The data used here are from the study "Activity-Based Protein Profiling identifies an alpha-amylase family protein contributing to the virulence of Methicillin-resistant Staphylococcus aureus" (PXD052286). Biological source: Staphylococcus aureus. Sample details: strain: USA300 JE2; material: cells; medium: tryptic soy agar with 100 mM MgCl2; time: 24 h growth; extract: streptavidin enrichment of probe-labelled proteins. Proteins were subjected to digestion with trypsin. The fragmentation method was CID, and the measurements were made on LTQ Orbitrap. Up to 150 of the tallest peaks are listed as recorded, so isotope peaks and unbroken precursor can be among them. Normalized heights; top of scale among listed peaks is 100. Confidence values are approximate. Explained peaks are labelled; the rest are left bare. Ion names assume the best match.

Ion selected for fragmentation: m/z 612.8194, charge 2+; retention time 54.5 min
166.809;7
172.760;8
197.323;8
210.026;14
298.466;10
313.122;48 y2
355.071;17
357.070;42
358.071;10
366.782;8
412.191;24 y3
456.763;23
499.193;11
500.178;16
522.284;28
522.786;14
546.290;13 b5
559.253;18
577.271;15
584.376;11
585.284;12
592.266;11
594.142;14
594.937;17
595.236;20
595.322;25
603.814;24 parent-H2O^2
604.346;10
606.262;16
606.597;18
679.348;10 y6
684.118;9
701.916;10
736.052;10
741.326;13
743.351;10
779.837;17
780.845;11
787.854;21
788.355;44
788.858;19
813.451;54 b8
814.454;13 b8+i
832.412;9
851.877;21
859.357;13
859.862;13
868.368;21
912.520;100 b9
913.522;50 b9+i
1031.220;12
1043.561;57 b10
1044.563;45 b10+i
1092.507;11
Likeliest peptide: IIFGDPAVVMY (prob. 70%); other (prob. 30%)
Observed mass: 1223.624 Da